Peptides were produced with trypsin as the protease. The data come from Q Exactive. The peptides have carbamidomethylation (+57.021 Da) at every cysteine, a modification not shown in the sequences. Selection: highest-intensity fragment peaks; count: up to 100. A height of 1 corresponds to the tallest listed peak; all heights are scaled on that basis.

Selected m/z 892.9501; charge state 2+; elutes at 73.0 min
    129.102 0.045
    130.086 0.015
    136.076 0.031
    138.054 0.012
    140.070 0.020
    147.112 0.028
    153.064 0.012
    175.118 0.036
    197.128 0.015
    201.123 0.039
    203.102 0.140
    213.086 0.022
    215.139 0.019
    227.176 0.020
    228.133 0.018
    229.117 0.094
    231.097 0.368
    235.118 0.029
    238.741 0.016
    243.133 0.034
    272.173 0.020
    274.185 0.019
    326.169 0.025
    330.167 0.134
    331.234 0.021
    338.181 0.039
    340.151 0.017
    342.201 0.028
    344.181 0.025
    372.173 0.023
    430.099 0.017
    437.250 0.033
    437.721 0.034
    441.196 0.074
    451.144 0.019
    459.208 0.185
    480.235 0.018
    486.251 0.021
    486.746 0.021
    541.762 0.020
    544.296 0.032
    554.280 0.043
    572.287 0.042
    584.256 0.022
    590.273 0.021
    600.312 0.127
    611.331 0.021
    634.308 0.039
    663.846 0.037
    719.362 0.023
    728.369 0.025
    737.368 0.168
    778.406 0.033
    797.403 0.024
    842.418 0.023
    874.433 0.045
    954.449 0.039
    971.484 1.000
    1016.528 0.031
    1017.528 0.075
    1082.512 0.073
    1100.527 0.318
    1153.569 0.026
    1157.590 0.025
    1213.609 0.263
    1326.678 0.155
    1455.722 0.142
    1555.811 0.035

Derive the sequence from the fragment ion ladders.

In neutral form, the 2+ precursor at m/z 892.9501 has a mass of 1783.886 Da.

y fragments, read from the C-terminus, starting with one water and one proton (19.018):
y1 175.118: +156.100 = R
y2 338.181: +163.063 = Y
y3 437.250: +99.069 = V
y4 600.312: +163.062 = Y
y5 737.368: +137.056 = H
y6 874.433: +137.065 = H
y7 971.484: +97.051 = P
y8 1100.527: +129.043 = E
y9 1213.609: +113.082 = L/I
y10 1326.678: +113.069 = L/I
y11 1455.722: +129.044 = E
Last y -> MH+ (whole peptide): 329.17 = residues left unassigned

We read the b series from the N-terminus, starting from a proton (1.007):
b2 231.097: +230.090 = perhaps E + T, or M + V (order unknown)
b3 330.167: +99.070 = V
b4 459.208: +129.041 = E
b5 572.287: +113.079 = L/I

The steps fix [gap 230.090]VELLEPHHYVYR, where a mass stands for residues that they leave open. L = Leu or Ile.

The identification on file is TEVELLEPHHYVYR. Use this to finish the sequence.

230.090 = TE (calculated 230.090)
Total: 1783.889 Da calculated, 1783.886 Da from the precursor.

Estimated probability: 0.99
What each peak is:
ion	m/z
imm(Y)	136.076
y1	175.118
internal EV-28	201.123
a2	203.102
b2-18	213.086
internal EL-28	215.139
internal LL	227.176
internal EV	229.117
b2	231.097
internal PH	235.118
internal EL	243.133
b3	330.167
y2	338.181
internal VEL	342.201
y3	437.250
b4-18	441.196
b4	459.208
y7^2+	486.251
y8-18^2+	541.762
a5	544.296
b5-18	554.280
b5	572.287
y4	600.312
internal PHHYV	634.308
y10^2+	663.846
y11-18^2+	719.362
y11^2+	728.369
y5	737.368
y13^2+	842.418
y6	874.433
y7-17	954.449
y7	971.484
y8-18	1082.512
y8	1100.527
y9	1213.609
y10	1326.678
y11	1455.722